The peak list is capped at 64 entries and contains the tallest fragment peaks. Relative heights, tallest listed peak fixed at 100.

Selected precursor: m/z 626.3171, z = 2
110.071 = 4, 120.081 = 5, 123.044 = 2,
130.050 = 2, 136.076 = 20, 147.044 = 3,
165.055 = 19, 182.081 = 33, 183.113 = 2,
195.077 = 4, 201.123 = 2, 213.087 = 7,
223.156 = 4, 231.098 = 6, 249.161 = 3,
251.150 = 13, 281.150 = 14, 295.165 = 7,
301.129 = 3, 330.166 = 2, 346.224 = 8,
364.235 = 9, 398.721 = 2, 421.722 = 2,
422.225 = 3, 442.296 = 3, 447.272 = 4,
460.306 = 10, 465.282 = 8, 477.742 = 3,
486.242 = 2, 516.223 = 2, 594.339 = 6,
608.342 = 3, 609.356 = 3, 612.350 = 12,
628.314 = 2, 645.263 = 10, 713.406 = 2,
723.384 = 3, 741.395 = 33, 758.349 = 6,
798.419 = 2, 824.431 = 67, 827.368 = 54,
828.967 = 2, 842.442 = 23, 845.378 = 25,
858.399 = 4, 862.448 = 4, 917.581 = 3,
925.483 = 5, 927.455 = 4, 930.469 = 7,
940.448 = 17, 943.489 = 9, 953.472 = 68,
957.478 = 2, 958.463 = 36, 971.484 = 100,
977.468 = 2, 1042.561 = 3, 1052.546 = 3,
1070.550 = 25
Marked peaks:
971.484: b8
953.472: b8-H2O
824.431: b7-H2O
741.395: b6
182.081: y1
1070.550: b9
842.442: b7
136.076: Imm-Y
281.150: y2
251.150: b2
612.350: b5
943.489: a8
364.235: b3
465.282: b4
346.224: b3-H2O
213.087: internal-ET-H2O
231.098: internal-ET
594.339: b5-H2O
120.081: Imm-F
110.071: Imm-H
223.156: a2
447.272: b4-H2O
1052.546: b9-H2O
1042.561: a9
723.384: b6-H2O
421.722: b7++
486.242: b8++
330.166: internal-TEV
Candidate sequences:
  HLITFETEVY [0.99]
Mods: none
Elemental formula: C59H86N12O18
Calculated mass: 1250.6183 Da
Bond coverage: 8 of 9
Source protein: Signal transducer and activator of transcription 3 (STAT3, P40763)
Protein positions: 437-446
Taxon: Homo sapiens
Order not shown by the fragments: H1-L2

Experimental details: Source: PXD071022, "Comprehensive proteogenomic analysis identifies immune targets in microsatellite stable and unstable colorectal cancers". Taxon: Homo sapiens. The sample: material: primary tumor tissue (colon); clinical group: colorectal adenocarcinoma; extract: HLA class I peptides (W6/32 immunoprecipitation). No protease was added before measurement. Acquisition was done on Orbitrap Ascend.